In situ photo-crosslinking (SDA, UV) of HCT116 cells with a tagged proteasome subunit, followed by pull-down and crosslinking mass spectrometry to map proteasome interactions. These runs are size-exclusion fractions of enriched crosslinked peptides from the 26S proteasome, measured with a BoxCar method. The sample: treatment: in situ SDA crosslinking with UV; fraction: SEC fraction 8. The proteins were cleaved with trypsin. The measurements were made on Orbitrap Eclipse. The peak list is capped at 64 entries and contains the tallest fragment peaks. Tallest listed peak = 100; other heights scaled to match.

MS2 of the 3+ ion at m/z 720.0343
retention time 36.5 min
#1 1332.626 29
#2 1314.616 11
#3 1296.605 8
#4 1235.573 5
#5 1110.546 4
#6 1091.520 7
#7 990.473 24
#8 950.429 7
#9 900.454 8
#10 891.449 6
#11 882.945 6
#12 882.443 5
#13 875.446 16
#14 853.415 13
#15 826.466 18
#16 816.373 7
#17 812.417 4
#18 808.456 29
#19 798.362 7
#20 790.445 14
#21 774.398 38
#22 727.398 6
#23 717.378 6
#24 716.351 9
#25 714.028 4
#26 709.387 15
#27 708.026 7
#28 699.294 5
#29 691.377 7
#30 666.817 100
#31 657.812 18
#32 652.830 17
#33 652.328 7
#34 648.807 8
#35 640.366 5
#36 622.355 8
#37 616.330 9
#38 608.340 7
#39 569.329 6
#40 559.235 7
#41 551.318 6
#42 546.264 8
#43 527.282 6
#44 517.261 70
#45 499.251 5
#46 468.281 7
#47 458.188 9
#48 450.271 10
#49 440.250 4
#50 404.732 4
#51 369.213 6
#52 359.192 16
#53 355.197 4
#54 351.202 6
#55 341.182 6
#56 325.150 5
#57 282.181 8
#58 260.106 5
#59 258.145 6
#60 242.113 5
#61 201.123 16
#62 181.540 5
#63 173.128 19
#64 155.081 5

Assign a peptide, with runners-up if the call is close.
  TVGTPIASVPGSTN[Deamidated]TGTVPGSEK - 99%

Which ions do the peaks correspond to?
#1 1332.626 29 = y14
#2 1314.616 11 = y14-H2O
#3 1296.605 8 = unknown
#4 1235.573 5 = y13
#5 1110.546 4 = unknown
#6 1091.520 7 = y11
#7 990.473 24 = y10
#8 950.429 7 = unknown
#9 900.454 8 = y19 2+
#10 891.449 6 = y19-H2O 2+
#11 882.945 6 = unknown
#12 882.443 5 = unknown
#13 875.446 16 = y9
#14 853.415 13 = unknown
#15 826.466 18 = b9
#16 816.373 7 = unknown
#17 812.417 4 = unknown
#18 808.456 29 = b9-H2O
#19 798.362 7 = unknown
#20 790.445 14 = unknown
#21 774.398 38 = y8
#22 727.398 6 = b8
#23 717.378 6 = y7
#24 716.351 9 = y15 2+
#25 714.028 4 = p-H2O 3+
#26 709.387 15 = b8-H2O
#27 708.026 7 = unknown
#28 699.294 5 = unknown
#29 691.377 7 = unknown
#30 666.817 100 = y14 2+
#31 657.812 18 = y14-H2O 2+
#32 652.830 17 = unknown
#33 652.328 7 = unknown
#34 648.807 8 = unknown
#35 640.366 5 = b7
#36 622.355 8 = b7-H2O
#37 616.330 9 = y6
#38 608.340 7 = unknown
#39 569.329 6 = b6
#40 559.235 7 = internal PGSTN[Deamidated]T
#41 551.318 6 = b6-H2O
#42 546.264 8 = y11 2+
#43 527.282 6 = unknown
#44 517.261 70 = y5
#45 499.251 5 = y5-H2O
#46 468.281 7 = internal PIASV
#47 458.188 9 = internal PGSTN[Deamidated]
#48 450.271 10 = unknown
#49 440.250 4 = unknown
#50 404.732 4 = unknown
#51 369.213 6 = internal GTPI
#52 359.192 16 = b4
#53 355.197 4 = internal VGTP
#54 351.202 6 = unknown
#55 341.182 6 = b4-H2O
#56 325.150 5 = unknown
#57 282.181 8 = internal PIA
#58 260.106 5 = unknown
#59 258.145 6 = b3
#60 242.113 5 = internal PGS
#61 201.123 16 = b2
#62 181.540 5 = unknown
#63 173.128 19 = a2
#64 155.081 5 = internal PG

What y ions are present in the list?
y5, y6, y7, y8, y9, y10, y11, y13, y14, y15 and y19.

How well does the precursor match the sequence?
The calculated m/z comes out at 720.0340, for an error of +0.4 ppm.

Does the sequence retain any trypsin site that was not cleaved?
None were missed.

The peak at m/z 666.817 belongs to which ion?
The ion y14 2+ accounts for m/z 666.817: the last 14 residues (PGSTNTGTVPGSEK), charge 2+.